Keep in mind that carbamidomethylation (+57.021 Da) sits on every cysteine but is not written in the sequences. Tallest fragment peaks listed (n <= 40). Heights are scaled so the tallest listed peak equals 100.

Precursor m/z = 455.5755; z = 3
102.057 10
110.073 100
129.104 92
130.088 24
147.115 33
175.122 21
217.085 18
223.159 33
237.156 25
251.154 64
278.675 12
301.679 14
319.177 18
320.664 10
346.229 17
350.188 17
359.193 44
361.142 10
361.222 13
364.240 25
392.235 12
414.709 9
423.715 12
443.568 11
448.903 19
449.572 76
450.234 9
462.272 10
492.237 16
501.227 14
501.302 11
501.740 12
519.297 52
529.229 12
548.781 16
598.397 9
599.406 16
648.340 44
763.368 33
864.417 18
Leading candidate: HILHTDEGTSVR
How sure: confident, 99%
Close rivals: -
Modifications: none
Precursor error: +14.8 ppm
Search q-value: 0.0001
Organism: Brochothrix thermosphacta
Assignments: 102.057 -> imm E, 110.073 -> imm H, 175.122 -> y1, 217.085 -> int. TD, 223.159 -> a2, 251.154 -> b2, 301.679 -> b5++, 346.229 -> b3-H2O, 350.188 -> b6-H2O++, 359.193 -> b6++, 361.222 -> y3, 364.240 -> b3, 414.709 -> b7-H2O++, 423.715 -> b7++, 449.572 -> p-H2O+++, 462.272 -> y4, 492.237 -> y9-H2O++, 501.302 -> b4, 519.297 -> y5, 548.781 -> y10-H2O++, 648.340 -> y6, 763.368 -> y7, 864.417 -> y8

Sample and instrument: Sample details: material: bacterial cells; medium: meat simulation medium; time: exponential growth phase. The digesting enzyme was trypsin. Acquisition details: instrument Q Exactive HF-X, fragmentation HCD.